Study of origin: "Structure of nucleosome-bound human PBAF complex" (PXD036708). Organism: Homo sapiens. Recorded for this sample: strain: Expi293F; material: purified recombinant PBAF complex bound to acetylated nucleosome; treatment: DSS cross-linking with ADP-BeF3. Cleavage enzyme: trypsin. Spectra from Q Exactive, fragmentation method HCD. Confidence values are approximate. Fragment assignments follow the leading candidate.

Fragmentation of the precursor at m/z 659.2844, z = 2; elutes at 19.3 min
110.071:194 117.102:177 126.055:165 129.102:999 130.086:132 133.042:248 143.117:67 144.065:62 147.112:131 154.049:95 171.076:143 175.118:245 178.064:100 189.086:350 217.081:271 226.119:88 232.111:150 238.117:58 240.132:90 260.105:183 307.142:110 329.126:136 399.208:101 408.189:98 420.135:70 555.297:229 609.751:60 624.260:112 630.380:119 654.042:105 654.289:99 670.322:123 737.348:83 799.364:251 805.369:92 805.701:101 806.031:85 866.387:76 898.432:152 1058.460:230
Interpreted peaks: 110.07 imm(H); 133.04 imm(C(cam)); 175.12 y1; 232.11 a2; 260.11 b2; 399.21 y3; 420.14 b3; 555.30 y5; 609.75 y10++; 670.32 y6; 799.36 y7; 898.43 y8; 1058.46 y9
Possible peptides:
1) VC(+57.02)C(+57.02)VEDGVSHR | almost certain
Modifications: carbamidomethylation on C2 and carbamidomethylation on C3; Theoretical neutral mass: 1316.5602 Da; Share of listed intensity explained: 35%; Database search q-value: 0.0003; Observed mass: 1316.554 Da; Cleavage: one end was not made by the enzyme